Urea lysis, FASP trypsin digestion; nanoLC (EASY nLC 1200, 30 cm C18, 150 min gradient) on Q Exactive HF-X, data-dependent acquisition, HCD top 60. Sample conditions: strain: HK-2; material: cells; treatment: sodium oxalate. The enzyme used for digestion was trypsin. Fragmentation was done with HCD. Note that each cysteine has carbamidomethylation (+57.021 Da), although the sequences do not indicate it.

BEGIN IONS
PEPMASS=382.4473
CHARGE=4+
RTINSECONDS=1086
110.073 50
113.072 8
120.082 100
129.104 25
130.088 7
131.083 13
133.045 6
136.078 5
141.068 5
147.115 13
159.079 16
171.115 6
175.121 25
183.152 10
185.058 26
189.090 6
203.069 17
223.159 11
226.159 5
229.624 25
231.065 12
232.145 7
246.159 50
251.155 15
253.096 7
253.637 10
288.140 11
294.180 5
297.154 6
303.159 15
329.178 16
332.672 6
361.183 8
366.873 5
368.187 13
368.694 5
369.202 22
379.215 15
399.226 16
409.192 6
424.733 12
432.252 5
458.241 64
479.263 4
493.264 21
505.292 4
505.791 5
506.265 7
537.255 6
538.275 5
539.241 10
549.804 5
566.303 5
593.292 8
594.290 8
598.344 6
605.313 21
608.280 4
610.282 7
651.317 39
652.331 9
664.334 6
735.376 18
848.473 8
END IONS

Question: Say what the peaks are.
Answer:
* 110.073 = Imm-H
* 175.121 = y1+
* 203.069 = a2+
* 231.065 = b2+
* 253.637 = y4++
* 297.154 = y5++
* 329.178 = y9+++
* 332.672 = y6++
* 366.873 = y10+++
* 368.187 = y7++
* 369.202 = y3+
* 399.226 = y11+++
* 424.733 = y8++
* 493.264 = y9++
* 506.265 = y4+
* 549.804 = y10++
* 593.292 = y5+
* 664.334 = y6+
* 735.376 = y7+
* 848.473 = y8+

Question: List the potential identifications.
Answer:
1. DDTPLHLAASHGHR (prob. 0.99)

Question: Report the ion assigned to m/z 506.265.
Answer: m/z 506.265: y4+, the last 4 residues (HGHR), charge 1+.

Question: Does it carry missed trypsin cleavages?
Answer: Missed cleavages: none.

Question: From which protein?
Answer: Scaffold protein ILK (ILK, Q13418), residues 67 to 80.